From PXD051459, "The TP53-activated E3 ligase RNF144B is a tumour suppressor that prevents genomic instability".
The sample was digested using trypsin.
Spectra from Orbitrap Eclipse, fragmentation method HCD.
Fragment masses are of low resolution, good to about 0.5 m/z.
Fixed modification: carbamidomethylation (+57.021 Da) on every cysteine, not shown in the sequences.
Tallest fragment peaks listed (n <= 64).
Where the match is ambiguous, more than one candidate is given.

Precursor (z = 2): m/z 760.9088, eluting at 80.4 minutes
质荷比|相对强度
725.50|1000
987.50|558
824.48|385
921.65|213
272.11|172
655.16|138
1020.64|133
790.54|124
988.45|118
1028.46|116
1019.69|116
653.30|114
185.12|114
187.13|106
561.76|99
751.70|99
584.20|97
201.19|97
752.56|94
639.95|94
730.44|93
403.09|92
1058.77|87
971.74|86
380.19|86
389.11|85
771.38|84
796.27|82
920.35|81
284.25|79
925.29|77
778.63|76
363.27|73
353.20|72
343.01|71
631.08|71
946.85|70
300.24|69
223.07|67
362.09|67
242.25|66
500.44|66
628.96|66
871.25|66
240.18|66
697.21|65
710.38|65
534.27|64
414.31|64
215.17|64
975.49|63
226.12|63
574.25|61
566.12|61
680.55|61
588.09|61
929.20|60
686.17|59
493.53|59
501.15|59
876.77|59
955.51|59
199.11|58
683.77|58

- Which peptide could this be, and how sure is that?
  GLLSYYVPQVEPR 99%

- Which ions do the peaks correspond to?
  * 272.11 = y2
* 500.44 = y4
* 725.50 = y6
* 363.27 = y6^2
* 824.48 = y7
* 987.50 = y8
* 284.25 = b3
* 534.27 = b5
* 697.21 = b6
* 796.27 = b7
* 353.20 = b4-H2O
* 751.70 = prec-H2O^2
* 988.45 = y8 isotope

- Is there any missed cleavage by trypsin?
  No missed cleavages.

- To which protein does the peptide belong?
  Small ribosomal subunit protein mS40 (Mrps18b, Q99N84), residues 159 to 171.

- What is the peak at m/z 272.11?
  mz=272.11; ion=y2; description=the last 2 residues (PR), charge 1+

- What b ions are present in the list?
  b3, b5, b6 and b7.